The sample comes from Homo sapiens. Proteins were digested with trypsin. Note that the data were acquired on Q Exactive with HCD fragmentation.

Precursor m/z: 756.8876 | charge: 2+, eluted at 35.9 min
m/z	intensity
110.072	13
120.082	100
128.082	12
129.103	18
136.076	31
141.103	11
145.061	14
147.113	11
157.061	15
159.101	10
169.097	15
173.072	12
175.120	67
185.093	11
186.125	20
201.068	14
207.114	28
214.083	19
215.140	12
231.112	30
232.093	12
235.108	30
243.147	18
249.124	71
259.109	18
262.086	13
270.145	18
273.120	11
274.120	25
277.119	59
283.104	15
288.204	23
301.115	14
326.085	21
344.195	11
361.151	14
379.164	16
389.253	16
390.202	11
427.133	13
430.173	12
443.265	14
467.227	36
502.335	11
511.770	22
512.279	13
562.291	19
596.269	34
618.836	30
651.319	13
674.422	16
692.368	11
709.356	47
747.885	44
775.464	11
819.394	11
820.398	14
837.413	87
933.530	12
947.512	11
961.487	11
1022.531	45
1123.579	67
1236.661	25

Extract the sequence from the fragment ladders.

The neutral mass of the precursor (m/z 756.8876, 2+) is 1511.761 Da.

y fragments, read from the C-terminus, starting with one water and one proton (19.018):
y1 175.120: +156.102 = R
y3 467.227: +292.107 = possibly E + Y (order not shown)
y4 596.269: +129.042 = E
y5 709.356: +113.087 = L/I
y6 837.413: +128.057 = Q
y7 1022.531: +185.118 = K(+57.02)
y8 1123.579: +101.048 = T
y9 1236.661: +113.082 = L/I
From the last y ion to the whole peptide (MH+): 276.11 = possibly E + F (order not shown)

We read the b series from the N-terminus, starting from a proton (1.007):
b2 277.119: +276.112 = possibly E + F (order not shown)
b3 390.202: +113.083 = L/I

Combined: (276.112 Da)LTK(+57.02)QLE(292.107 Da)R. These steps give only the mass of each gap. Leu and Ile weigh the same, so both are written L.

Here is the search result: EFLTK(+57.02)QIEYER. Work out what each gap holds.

276.112 Da is EF, whose residues add up to 276.111.
292.107 Da is YE, whose residues add up to 292.106.
Its calculated mass is 1511.762 Da, and the precursor gives 1511.761.

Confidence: 0.90
Labelled peaks: immonium F (120.082), immonium Y (136.076), y1+ (175.120), internal-LT (215.140), a2+ (249.124), b2-H2O+ (259.109), b2+ (277.119), b3+ (390.202), y3+ (467.227), y7++ (511.770), y8++ (562.291), y4+ (596.269), y9++ (618.836), y10++ (692.368), y5+ (709.356), prec-H2O++ (747.885), y6+ (837.413), y7+ (1022.531), y8+ (1123.579), y9+ (1236.661)